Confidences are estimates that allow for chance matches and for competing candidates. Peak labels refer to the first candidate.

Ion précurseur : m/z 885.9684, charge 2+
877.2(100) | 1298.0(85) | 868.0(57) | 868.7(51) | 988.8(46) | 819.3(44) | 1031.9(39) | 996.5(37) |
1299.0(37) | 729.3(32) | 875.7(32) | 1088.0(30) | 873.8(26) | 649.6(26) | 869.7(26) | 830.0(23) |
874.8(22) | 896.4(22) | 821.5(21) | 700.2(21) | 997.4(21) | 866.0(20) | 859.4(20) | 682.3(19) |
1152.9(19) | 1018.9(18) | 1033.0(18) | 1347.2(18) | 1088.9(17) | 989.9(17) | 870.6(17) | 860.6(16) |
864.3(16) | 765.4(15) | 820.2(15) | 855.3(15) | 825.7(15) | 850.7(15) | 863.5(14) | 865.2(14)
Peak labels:
649.6,y11++
700.2,y12++
875.7,y7
877.2,precursor-H2O++
988.8,y8
989.9,y8 isotope
1088.0,y9
1088.9,y9 isotope
1298.0,y11
1299.0,y11 isotope
Interpretation: EGGETPIVLSHLIYDK (confidence 90%)
Modifications: none; Mass error: +1.3 ppm; Source protein: TauD/TfdA-like domain-containing protein (SELMODRAFT_131940, D8RCF9); Species: Selaginella moellendorffii; Order not fixed by the main ion series: E1-E4, P6-I7, S10-K16

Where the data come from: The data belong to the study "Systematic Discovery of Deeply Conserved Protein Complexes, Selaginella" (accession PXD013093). The material is from Selaginella moellendorffii. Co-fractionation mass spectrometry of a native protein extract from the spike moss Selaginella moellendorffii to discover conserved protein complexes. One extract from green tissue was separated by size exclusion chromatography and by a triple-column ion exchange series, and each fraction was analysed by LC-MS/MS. Sample details: run type: fraction series; material: green tissue; extract: native protein extract, size exclusion chromatography; fraction: SEC fraction 26. Digestion: trypsin. Instrument: Orbitrap Fusion Lumos. MS2 resolution: low (0.5 m/z tolerance).